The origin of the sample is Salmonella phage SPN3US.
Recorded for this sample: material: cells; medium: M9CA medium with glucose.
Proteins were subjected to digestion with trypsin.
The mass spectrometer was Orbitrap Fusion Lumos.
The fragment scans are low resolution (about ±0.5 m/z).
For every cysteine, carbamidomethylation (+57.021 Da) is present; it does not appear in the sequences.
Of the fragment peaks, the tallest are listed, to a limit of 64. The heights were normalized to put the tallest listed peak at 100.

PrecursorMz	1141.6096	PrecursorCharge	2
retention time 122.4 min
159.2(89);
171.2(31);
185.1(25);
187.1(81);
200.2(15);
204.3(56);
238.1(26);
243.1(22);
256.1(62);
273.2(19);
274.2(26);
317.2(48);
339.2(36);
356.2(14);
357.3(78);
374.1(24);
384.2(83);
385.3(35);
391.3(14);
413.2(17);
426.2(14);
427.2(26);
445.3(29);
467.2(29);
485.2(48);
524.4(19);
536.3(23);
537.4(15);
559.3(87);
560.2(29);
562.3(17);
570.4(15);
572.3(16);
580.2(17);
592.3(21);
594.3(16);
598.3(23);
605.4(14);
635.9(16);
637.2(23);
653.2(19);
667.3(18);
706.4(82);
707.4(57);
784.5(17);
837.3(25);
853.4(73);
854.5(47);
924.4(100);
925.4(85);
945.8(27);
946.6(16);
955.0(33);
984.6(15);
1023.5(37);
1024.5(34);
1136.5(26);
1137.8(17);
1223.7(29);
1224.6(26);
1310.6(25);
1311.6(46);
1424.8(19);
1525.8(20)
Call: SVSTPSAQTLSSLVAFFNQLGK
Conf.: secure
Mods: none
Molecular formula: C102H164N26O33
Precursor mass error: +4.0 ppm
Explained intensity: 45%
Bonds covered: 13 of 21
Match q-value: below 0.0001
Protein match: Uncharacterized protein (SPN3US_0054, G5DEE7)
Residues: 306-327
Protein's organism: Salmonella phage
Order taken from the database: S1-V2, P5-L10, F17-N18, G21-K22
Peaks accounted for:
- 159.2: a2
- 187.1: b2
- 204.3: y2
- 256.1: b3-H2O
- 274.2: b3
- 317.2: y3
- 427.2: y4-H2O
- 445.3: y4
- 559.3: y5 or b6
- 706.4: y6
- 853.4: y7
- 854.5: y7 iso1
- 924.4: y8
- 955.0: y18²⁺
- 1023.5: y9
- 1136.5: y10
- 1223.7: y11
- 1224.6: y11 iso1
- 1310.6: y12